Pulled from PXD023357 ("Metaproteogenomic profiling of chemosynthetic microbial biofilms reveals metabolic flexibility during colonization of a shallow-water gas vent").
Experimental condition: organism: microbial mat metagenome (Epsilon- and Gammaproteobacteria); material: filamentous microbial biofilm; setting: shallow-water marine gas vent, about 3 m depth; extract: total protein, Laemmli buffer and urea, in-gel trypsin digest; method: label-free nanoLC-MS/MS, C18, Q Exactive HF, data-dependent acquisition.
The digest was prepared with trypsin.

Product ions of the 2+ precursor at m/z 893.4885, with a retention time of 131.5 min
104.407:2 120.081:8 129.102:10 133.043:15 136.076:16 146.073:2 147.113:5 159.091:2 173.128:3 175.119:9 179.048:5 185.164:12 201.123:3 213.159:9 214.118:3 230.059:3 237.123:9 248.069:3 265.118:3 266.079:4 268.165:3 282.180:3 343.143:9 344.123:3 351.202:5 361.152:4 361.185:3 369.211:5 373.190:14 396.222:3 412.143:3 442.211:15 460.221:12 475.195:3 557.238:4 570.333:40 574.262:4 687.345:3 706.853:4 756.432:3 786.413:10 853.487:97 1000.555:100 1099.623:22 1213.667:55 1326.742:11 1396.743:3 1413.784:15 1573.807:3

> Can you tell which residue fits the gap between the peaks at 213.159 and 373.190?
The match is cysteine (C) with carbamidomethylation: gap 160.031, residue mass 160.031.

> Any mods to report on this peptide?
Yes; carbamidomethylation on C3.

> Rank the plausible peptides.
- VIC(+57.02)SINVFPSVPQAVR (confidence 99%)

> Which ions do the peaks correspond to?
mz,ion
1000.555,y9
853.487,y8
1213.667,y11
570.333,y5
1099.623,y10
133.043,imm. C(cam)
1413.784,y13
442.211,b4-H2O
373.190,b3
185.164,a2
460.221,b4
1326.742,y12
786.413,b7
175.119,y1
343.143,int IC(+57.02)S-H2O
213.159,b2
120.081,imm. F
361.152,int IC(+57.02)S
1573.807,y14
214.118,int NV
1396.743,y13-NH3
687.345,b6
756.432,y7
361.185,int NVF
248.069,int C(+57.02)S
173.128,int SI-CO
475.195,int C(+57.02)SIN
201.123,int SI
230.059,int C(+57.02)S-H2O
396.222,int VPQA